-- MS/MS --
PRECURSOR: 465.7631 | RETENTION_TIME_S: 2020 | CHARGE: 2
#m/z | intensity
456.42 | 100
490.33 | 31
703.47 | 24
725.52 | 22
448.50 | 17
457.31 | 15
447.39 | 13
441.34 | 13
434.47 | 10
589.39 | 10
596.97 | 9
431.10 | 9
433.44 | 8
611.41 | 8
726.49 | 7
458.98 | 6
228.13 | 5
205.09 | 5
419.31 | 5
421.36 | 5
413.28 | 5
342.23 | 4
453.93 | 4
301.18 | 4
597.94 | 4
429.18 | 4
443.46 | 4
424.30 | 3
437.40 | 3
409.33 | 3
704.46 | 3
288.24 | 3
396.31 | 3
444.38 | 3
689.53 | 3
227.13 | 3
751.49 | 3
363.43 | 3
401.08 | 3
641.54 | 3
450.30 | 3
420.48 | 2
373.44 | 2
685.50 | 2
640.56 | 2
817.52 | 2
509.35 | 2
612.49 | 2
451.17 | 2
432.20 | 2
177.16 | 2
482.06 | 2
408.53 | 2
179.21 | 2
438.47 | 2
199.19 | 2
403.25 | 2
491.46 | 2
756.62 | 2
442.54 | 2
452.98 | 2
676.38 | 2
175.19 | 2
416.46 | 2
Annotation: {"y1": 175.19, "b2": 228.13, "y2": 288.24, "b3": 342.23, "a4": 413.28, "y3": 419.31, "b4-NH3": 424.30, "b4": 441.34, "prec-H2O^2": 456.42, "y4": 490.33, "y4 isotope": 491.46, "y5": 589.39, "y6": 703.47, "y6 isotope": 704.46, "y7": 817.52}
Sequences that fit: {"LNNVAMIR": "99%"}
Formula: C39H71N13O11S | Mass error: -0.0 ppm | Share of listed intensity explained: 48% | Backbone bonds with an ion: 7 of 7 | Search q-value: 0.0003 | From protein: Hydantoinase (CD630_17180, X1W3M5) | Protein positions: 78-85 | Protein's organism: Clostridioides difficile | Measured neutral mass: 929.512 Da

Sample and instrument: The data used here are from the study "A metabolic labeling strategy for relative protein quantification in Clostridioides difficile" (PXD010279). The analysed material came from Clostridioides difficile 630. Experimental condition: strain: 630Δerm; material: cells; extract: cytosolic protein fraction; medium: brain heart infusion (BHI) complex medium; time: late exponential phase; internal standard: 15N-labelled cells grown on 15N-CDCM. The peptides come from proteins digested with trypsin. Acquired on LTQ Orbitrap Velos with CID. Fragment m/z values are accurate only to about 0.5.